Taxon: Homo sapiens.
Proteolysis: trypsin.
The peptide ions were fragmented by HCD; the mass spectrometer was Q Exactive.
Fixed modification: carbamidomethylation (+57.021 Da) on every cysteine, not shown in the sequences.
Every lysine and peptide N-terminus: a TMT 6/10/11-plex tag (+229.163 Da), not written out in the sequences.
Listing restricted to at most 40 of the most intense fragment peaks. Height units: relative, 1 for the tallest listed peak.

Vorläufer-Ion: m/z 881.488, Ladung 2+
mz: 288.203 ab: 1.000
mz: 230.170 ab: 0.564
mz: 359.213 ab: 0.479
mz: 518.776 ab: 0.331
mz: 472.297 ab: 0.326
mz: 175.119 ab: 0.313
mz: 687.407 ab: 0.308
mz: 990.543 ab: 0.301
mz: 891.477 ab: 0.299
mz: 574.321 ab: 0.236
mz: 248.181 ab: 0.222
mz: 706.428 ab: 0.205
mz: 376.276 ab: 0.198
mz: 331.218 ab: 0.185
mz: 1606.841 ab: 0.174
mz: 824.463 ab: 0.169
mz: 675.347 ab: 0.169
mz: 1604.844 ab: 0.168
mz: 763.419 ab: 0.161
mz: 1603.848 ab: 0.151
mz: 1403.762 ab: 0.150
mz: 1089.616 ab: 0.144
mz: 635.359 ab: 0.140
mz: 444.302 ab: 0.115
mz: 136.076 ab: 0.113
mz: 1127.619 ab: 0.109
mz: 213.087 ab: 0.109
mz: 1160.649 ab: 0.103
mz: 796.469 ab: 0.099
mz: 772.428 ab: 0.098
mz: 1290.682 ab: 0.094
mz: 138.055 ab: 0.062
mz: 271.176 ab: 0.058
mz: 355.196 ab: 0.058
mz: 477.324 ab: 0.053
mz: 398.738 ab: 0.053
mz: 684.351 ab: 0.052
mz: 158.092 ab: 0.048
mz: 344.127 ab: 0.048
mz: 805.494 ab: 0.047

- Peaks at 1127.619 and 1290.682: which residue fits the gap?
  Difference 163.063, in line with tyrosine (Y) (residue mass 163.063).

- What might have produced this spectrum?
  - ELYQQVVAQADLR 99%

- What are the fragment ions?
  136.076 → imm. Y
158.092 → y1-NH3
175.119 → y1
230.170 → tag ion
271.176 → y2-NH3
288.203 → y2
331.218 → a1
359.213 → b1
444.302 → a2
472.297 → b2
635.359 → b3
763.419 → b4
772.428 → y7
891.477 → b5
990.543 → b6
1089.616 → b7
1127.619 → y10
1160.649 → b8
1290.682 → y11
1403.762 → y12

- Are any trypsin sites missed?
  It has none.